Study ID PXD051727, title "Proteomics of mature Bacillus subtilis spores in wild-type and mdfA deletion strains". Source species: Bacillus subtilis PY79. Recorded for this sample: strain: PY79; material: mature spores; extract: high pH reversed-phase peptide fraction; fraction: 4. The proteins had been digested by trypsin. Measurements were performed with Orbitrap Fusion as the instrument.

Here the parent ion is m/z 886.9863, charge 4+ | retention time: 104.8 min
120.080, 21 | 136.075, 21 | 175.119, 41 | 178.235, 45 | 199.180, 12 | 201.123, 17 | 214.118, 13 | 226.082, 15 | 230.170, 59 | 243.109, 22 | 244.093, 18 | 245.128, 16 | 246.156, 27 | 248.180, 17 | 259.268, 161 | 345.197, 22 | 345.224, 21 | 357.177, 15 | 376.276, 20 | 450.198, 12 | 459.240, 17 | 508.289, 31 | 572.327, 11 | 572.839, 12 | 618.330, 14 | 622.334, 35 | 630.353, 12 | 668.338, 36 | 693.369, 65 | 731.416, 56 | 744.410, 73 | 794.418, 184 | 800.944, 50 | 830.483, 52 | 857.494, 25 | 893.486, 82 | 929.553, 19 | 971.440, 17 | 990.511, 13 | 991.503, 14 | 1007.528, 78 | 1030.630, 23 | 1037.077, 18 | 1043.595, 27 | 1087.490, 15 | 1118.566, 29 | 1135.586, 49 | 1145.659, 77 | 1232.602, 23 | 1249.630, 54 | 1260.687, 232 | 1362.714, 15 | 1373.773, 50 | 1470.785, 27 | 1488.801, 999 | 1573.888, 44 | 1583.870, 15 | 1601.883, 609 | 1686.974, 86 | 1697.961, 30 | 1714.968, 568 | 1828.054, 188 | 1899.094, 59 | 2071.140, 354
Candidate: (+229.16)-NNLTK(+229.16)DDIDLLLAGDLLNQNVTANYVAR (99%)
Modified residues: a TMT 6/10/11-plex tag on the N-terminus and a TMT 6/10/11-plex tag on K5; Mass error: -4.0 ppm; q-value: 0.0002; Protein: Stage V sporulation protein AD (spoVAD, P40869); Residues: 70-97; Precursor neutral mass: 3543.916 Da; Order not shown by the fragments: N1-D6, I8-D9, L12-L16
Ion assignments: 175.119 -> y1 +R, 246.156 -> y2 +A, 345.224 -> y3 +V, 508.289 -> y4 +Y, 622.334 -> y5 +N, 693.369 -> y6 +A, 794.418 -> y7 +T, 893.486 -> y8 +V, 1007.528 -> y9 +N, 1135.586 -> y10 +Q, 1249.630 -> y11 +N, 1362.714 -> y12 +L, 572.839 -> b6++, 630.353 -> b7++ +D, 744.410 -> b9++ +ID, 800.944 -> b10++ +L, 857.494 -> b11++ +L, 1118.566 -> y10-NH3, 1232.602 -> y11-NH3, 1470.785 -> b9-NH3, 1583.870 -> b10-NH3, 244.093 -> internal AGD, 357.177 -> internal LAGD, 450.198 -> internal TANY, 136.075 -> imm Y, 230.170 -> tag ion